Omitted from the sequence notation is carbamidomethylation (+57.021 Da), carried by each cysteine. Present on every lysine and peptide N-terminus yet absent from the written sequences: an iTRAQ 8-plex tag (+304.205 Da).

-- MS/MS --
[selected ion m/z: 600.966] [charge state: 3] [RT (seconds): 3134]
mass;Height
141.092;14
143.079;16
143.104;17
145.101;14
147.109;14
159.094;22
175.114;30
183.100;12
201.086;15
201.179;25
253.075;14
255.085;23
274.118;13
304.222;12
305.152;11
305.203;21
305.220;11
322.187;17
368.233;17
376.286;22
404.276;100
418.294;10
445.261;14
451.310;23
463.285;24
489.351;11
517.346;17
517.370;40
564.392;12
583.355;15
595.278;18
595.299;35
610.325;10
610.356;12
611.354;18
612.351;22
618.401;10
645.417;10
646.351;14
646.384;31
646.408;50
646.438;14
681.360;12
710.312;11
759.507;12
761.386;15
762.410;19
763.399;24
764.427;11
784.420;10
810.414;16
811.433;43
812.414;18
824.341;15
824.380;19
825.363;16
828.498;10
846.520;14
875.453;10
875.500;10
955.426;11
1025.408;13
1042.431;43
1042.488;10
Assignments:
m/z 175.114: y1
m/z 322.187: y2
m/z 595.299: y4
m/z 710.312: y5
m/z 824.380: y6
m/z 955.426: y7
m/z 1042.431: y8
m/z 404.276: b1
m/z 517.370: b2
m/z 646.408: b3
m/z 759.507: b4
m/z 846.520: b5
m/z 305.152: y2-NH3
m/z 1025.408: y8-NH3
m/z 828.498: b5-H2O
m/z 376.286: a1
m/z 489.351: a2
m/z 618.401: a3
m/z 159.094: W immonium
Hits:
- VLEISMNDSWFR: 99%
Mods: only the fixed ones
Chemical formula: C74[13C]7H125N20[15N]O23S
Bond coverage: 10 of 11
Measured neutral mass: 1799.876 Da

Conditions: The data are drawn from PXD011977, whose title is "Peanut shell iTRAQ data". Species: Arachis hypogaea. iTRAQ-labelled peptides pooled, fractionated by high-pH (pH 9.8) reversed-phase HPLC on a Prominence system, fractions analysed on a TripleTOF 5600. Experimental condition: run type: fraction series; material: shell; extract: high-pH reversed-phase peptide fraction; itraq channels: mixed treatment conditions. Digested with trypsin. Source instrument: TripleTOF 5600.